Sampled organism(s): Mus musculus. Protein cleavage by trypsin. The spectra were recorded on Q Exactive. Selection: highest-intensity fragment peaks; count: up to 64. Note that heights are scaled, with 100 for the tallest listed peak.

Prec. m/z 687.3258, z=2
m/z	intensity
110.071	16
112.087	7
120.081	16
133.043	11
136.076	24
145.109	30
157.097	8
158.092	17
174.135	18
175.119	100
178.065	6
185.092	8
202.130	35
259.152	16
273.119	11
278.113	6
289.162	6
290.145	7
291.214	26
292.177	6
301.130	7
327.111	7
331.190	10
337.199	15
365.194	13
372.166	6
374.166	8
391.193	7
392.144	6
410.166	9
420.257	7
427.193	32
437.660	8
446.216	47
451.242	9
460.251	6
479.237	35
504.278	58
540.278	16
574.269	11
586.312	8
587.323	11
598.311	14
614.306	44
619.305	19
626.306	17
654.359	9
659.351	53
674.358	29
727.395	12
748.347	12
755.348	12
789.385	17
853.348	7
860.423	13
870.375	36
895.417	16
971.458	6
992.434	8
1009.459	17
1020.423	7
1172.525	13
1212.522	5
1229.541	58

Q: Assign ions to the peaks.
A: 175.119 y(1), 290.145 y(2), 391.193 y(3), 504.278 y(4), 619.305 y(5), 748.347 y(6), 895.417 y(7), 1009.459 y(8), 1172.525 y(9), 202.130 b(1), 365.194 b(2), 479.237 b(3), 626.306 b(4), 755.348 b(5), 870.375 b(6), 158.092 y(1)-NH3, 273.119 y(2)-NH3, 374.166 y(3)-NH3, 992.434 y(8)-NH3, 853.348 b(6)-NH3, 174.135 a(1), 337.199 a(2), 451.242 a(3), 598.311 a(4), 278.113 int. YN, 392.144 int. FED, 112.087 R-NH3 immonium, 120.081 F immonium, 136.076 Y immonium, 145.109 tag ion

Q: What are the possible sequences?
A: (itraq4)-GYNFEDLTDR
Match confidence: 0.99
Lower-ranked matches: none

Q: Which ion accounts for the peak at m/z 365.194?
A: You are looking at b(2) at m/z 365.194, which corresponds to the first 2 residues (GY), charge 1+.

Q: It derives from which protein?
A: WD repeat-containing protein 26 (Wdr26, Q8C6G8), residues 491 to 500.